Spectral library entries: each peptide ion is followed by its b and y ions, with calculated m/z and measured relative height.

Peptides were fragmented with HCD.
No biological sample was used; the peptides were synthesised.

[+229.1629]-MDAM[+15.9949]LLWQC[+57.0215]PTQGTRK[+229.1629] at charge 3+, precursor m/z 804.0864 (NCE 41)
361.211 30 b1
376.276 67 y1
409.756 9 y5++
476.238 100 b2
508.806 33 y7++
547.275 66 b3
588.821 17 y8++
652.851 20 y9++
690.446 17 y4
694.310 42 b4
745.890 24 y10++
802.432 17 y11++
807.394 37 b5
818.505 10 y5
858.974 13 y12++
920.478 31 b6
1016.605 98 y7
1176.636 56 y8
1304.694 51 y9
1490.774 48 y10
1603.858 24 y11

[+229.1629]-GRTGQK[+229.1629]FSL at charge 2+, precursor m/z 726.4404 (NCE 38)
219.134 7 y2
287.192 19 b1
426.263 19 y5++
443.293 73 b2
543.843 74 b6++
544.340 51 b3
583.348 17 y8++
601.362 17 b4
617.377 79 b7++
660.893 100 b8++
723.460 33 y4
729.421 44 b5
851.519 13 y5
908.540 30 y6
1009.588 47 y7

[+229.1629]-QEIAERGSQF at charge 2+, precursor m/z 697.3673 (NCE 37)
166.086 9 y1
294.145 9 y2
358.229 58 b1
478.772 39 b6++
487.271 100 b2
507.283 8 b7++
550.799 19 b8++
594.299 47 y5
600.355 84 b3
614.828 44 b9++
671.393 89 b4
723.342 11 y6
794.379 37 y7
800.435 85 b5
907.463 73 y8
1036.506 73 y9
1100.590 5 b8

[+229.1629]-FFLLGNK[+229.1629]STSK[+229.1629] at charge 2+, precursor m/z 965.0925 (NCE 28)
376.276 50 y1
377.239 67 b1
463.308 33 y2
524.307 67 b2
564.355 17 y3
590.359 33 y7++
637.391 100 b3
646.901 33 y8++
651.387 50 y4
703.443 33 y9++
750.475 100 b4
776.977 67 y10++
777.458 33 b10++
807.497 17 b5
921.540 33 b6
1008.645 17 y5
1122.688 17 y6
1179.710 83 y7
1278.797 17 b7
1292.794 33 y8
1405.878 17 y9

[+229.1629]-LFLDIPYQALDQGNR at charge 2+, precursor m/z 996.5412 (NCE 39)
175.119 10 y1
289.162 1 y2
343.254 38 b1
346.183 3 y3
474.242 61 y4
490.323 27 b2
589.269 4 y5
603.407 11 b3
702.353 2 y6
718.434 100 b4
773.390 3 y7
831.518 24 b5
901.449 3 y8
928.570 2 b6
1064.512 3 y9
1091.634 2 b7
1161.565 32 y10
1219.692 1 b8
1274.649 29 y11
1290.729 2 b9
1389.676 7 y12
1502.760 5 y13
1518.841 1 b11
1649.828 5 y14

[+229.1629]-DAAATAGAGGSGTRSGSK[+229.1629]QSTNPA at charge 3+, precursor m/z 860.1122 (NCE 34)
187.108 100 y2
301.151 14 y3
345.197 86 b1
416.234 48 b2
487.271 71 b3
558.308 62 b4
659.356 43 b5
687.352 14 b14++
730.393 24 b6
760.405 62 y13++
787.415 24 b7
803.921 19 y14++
858.452 24 b8
924.972 43 y18++
960.490 33 y19++
972.495 14 b10
1011.014 81 y20++
1046.533 52 y21++
1061.579 14 y8
1082.051 76 y22++
1117.570 71 y23++
1196.615 29 b22++

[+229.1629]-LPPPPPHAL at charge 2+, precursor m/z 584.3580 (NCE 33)
203.139 3 y2
340.198 8 y3
343.254 96 b1
413.235 6 y8++
437.251 17 y4
440.307 43 b2
483.292 100 b7++
518.811 50 b8++
534.303 28 y5
537.360 11 b3
631.356 37 y6
634.413 7 b4
728.409 11 y7
731.465 3 b5
825.462 26 y8